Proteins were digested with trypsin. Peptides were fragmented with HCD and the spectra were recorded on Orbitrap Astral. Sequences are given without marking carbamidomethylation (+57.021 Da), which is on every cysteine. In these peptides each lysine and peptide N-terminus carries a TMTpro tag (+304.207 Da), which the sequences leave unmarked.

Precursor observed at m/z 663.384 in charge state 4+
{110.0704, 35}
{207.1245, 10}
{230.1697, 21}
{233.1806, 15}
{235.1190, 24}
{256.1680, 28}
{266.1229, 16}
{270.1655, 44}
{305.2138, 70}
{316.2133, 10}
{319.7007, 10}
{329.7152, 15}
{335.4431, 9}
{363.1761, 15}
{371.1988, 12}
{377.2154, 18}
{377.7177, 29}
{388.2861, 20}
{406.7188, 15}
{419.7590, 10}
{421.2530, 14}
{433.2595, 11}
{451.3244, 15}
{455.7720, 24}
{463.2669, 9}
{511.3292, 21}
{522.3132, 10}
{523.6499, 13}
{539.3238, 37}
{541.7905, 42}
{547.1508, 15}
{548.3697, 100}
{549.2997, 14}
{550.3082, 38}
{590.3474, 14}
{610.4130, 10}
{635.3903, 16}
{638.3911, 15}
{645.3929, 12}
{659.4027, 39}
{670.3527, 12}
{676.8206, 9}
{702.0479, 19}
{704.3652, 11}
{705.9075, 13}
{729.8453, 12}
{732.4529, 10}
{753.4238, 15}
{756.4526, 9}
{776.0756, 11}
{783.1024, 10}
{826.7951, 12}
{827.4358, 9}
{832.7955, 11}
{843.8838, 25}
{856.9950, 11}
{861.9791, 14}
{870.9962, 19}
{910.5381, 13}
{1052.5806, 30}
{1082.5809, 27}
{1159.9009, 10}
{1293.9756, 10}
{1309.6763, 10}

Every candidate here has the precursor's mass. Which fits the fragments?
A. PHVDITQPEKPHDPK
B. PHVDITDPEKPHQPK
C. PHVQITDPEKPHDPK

Answer B: PHVDITDPEKPHQPK.

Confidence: 0.99
Ions assigned: Imm-H = 110.07 | PH-CO internal = 207.12 | PH internal = 235.12 | HQ internal = 266.12 | b2^2+ = 270.17 | tag ion = 305.21 | b3^2+ = 319.70 | PHQ internal = 363.18 | b4^2+ = 377.22 | y1 = 451.32 | y5^2+ = 455.77 | a2 = 511.33 | y8^3+ = 523.65 | b2 = 539.32 | b7^2+ = 541.79 | y2 = 548.37 | b3 = 638.39 | y3-NH3 = 659.40 | b4 = 753.42 | PEKP internal = 756.45 | b10-H2O^2+ = 861.98 | b10^2+ = 871.00 | y5 = 910.54 | b7 = 1082.58